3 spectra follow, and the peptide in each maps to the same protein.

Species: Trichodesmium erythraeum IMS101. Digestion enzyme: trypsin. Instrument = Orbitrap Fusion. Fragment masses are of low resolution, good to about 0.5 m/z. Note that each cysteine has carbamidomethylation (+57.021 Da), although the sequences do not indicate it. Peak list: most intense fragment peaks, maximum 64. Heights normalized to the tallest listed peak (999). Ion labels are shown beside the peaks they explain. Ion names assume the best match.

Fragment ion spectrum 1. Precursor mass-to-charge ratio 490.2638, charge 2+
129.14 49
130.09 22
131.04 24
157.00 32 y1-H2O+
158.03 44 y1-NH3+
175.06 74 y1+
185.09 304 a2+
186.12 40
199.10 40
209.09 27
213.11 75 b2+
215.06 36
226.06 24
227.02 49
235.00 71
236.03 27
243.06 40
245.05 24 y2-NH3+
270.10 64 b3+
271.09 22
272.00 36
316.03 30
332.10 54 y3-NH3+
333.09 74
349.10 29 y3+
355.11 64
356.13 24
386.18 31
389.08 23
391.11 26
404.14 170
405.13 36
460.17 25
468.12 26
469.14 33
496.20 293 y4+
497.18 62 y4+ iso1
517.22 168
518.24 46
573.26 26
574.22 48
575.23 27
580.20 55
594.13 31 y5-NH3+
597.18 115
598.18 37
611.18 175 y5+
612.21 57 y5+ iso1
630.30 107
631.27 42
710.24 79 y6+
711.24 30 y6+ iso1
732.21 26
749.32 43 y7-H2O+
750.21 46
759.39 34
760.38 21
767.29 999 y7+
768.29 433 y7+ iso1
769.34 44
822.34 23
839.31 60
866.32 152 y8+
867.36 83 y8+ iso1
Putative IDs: {"IVGVDFSSR": "very high"}

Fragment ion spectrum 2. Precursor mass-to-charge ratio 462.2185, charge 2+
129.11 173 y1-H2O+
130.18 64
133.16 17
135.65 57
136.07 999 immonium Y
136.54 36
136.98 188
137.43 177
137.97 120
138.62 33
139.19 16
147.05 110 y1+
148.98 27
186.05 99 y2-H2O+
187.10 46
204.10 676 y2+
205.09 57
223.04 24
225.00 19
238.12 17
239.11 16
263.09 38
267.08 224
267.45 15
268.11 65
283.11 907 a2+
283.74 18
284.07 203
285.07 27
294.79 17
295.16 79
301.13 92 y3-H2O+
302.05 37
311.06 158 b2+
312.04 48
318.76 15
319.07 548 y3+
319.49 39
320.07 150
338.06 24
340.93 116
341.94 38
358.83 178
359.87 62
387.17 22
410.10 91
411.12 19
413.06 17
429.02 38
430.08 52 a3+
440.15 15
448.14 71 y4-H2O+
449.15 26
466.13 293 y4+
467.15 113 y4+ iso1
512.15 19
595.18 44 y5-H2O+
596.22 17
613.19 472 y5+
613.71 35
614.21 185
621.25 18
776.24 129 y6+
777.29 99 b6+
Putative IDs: {"FYFFDGK": "very high"}

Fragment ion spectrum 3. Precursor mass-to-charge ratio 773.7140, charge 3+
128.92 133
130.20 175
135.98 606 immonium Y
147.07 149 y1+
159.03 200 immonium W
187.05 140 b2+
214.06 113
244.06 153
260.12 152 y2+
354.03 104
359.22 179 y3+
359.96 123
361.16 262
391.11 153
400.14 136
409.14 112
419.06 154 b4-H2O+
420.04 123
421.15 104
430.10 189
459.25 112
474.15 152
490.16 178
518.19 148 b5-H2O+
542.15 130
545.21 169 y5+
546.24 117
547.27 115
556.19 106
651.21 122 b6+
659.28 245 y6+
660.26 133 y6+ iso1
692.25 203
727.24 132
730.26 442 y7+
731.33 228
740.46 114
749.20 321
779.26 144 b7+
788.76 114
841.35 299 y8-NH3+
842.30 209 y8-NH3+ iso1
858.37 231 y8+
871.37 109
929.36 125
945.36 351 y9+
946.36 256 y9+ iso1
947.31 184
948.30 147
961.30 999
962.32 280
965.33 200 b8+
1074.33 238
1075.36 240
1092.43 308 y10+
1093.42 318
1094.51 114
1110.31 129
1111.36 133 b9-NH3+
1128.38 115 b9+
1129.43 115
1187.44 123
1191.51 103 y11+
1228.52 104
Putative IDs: {"EGSYVDKWYVFSQANGEVLK": "very high"}

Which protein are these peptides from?
Methyltransferase type 12 (Tery_2156, Q113D4).

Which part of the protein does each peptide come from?
IVGVDFSSR (62-70), EGSYVDKWYVFSQANGEVLK (176-195), FYFFDGK (201-207).

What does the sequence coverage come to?
In residues: 36 of 234, or 15%.